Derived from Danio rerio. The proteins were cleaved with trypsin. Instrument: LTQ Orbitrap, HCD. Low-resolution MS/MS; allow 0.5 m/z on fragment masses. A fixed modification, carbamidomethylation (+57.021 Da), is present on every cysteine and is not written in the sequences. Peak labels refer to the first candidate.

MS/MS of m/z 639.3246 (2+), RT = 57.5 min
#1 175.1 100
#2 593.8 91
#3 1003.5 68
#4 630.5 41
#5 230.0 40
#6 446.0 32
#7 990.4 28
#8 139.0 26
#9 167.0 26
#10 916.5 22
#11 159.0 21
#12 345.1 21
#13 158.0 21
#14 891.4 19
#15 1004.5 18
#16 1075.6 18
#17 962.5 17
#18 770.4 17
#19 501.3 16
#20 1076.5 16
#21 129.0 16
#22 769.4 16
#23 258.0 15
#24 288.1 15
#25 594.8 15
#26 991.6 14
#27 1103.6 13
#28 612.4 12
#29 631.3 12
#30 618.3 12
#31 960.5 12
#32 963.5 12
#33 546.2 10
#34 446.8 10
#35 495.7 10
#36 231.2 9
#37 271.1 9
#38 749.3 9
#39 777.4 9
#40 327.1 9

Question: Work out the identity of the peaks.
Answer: 175.1 = y1 +R, 288.1 = y2 +L, 501.3 = y4 +NV, 546.2 = y9++, 258.0 = b2 +(+26.02)-CA, 345.1 = b3 +S, 777.4 = b6 +FRE, 891.4 = b7 +N, 446.0 = b7++, 990.4 = b8 +V, 495.7 = b8++, 1103.6 = b9 +L, 158.0 = y1-NH3, 271.1 = y2-NH3, 769.4 = y6-NH3, 327.1 = b3-H2O, 159.0 = a1, 230.0 = a2, 749.3 = a6, 630.5 = precursor-H2O++, 991.6 = b8 isotope

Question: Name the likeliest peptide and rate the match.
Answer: {"(+26.02)-CASFRENVLR": "90%"}